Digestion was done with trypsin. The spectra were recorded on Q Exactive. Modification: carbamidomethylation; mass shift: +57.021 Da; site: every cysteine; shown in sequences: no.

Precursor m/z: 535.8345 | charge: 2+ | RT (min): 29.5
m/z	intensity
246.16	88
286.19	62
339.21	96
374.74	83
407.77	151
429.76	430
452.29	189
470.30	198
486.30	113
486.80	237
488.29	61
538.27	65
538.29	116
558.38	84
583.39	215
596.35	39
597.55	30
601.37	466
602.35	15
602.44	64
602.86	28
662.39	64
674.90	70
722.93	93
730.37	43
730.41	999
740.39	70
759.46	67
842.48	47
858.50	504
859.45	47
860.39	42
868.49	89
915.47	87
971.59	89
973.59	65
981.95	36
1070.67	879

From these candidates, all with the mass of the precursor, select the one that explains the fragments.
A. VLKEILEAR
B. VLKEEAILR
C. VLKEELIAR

Answer: A
Matched b and y ion counts: 10 for A, 7 for B and 8 for C.

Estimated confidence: confident, 99%
Fragment assignments: 246.16 [y(2)], 429.76 [y(7)++], 452.29 [b(4)-H2O], 470.30 [b(4)], 486.30 [y(8)++], 488.29 [y(4)], 583.39 [b(5)], 601.37 [y(5)], 730.41 [y(6)], 858.50 [y(7)], 971.59 [y(8)]